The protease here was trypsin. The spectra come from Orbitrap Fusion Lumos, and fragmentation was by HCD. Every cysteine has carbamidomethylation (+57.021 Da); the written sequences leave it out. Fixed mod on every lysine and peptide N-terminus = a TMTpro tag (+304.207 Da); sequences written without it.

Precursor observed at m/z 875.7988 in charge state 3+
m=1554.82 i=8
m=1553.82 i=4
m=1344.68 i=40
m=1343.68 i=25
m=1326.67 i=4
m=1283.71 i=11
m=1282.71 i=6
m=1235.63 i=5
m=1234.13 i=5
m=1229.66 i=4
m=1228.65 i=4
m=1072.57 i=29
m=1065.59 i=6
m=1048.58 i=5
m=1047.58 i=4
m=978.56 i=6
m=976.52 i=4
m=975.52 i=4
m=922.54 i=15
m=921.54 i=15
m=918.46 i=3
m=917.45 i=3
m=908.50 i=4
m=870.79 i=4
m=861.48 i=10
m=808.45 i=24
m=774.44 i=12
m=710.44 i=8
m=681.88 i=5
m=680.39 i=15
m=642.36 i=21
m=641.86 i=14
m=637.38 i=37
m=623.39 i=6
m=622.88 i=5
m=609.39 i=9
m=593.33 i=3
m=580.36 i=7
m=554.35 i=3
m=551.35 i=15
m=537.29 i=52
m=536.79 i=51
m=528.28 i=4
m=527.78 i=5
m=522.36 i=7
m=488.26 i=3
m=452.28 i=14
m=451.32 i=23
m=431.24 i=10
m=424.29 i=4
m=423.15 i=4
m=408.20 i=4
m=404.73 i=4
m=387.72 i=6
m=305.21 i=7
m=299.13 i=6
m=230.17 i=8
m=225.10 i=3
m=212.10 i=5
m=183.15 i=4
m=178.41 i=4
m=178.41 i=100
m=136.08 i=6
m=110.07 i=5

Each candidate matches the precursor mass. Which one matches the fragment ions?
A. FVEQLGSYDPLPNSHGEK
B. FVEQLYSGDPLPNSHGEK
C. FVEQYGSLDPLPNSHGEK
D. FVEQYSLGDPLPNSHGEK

A
Matches (b and y ions) = 24 for A, 22 for B, 21 for C and 21 for D.

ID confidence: 99%
Interpreted peaks:
| m/z | ion |
|---|---|
| 110.07 | immonium H |
| 136.08 | immonium Y |
| 212.10 | PN internal |
| 225.10 | SH internal |
| 299.13 | PNS internal |
| 305.21 | whole tag |
| 387.72 | y4(2+) |
| 423.15 | GSYD internal |
| 424.29 | a1 |
| 431.24 | y5(2+) |
| 451.32 | y1 |
| 452.28 | b1 |
| 488.26 | y6(2+) |
| 527.78 | y7-18(2+) |
| 528.28 | y7-17(2+) |
| 536.79 | y7(2+) |
| 537.29 | y7(2+) 13C |
| 551.35 | b2 |
| 580.36 | y2 |
| 593.33 | y8(2+) |
| 637.38 | y3 |
| 641.86 | y9(2+) |
| 642.36 | y9(2+) 13C |
| 680.39 | b3 |
| 774.44 | y4 |
| 808.45 | b4 |
| 861.48 | y5 |
| 921.54 | b5 |
| 922.54 | b5 13C |
| 975.52 | y6 |
| 976.52 | y6 13C |
| 978.56 | b6 |
| 1047.58 | b7-18 |
| 1048.58 | b7-18 13C |
| 1065.59 | b7 |
| 1072.57 | y7 |
| 1228.65 | b8 |
| 1229.66 | b8 13C |
| 1282.71 | y9 |
| 1343.68 | b9 |
| 1344.68 | b9 13C |
| 1553.82 | b11 |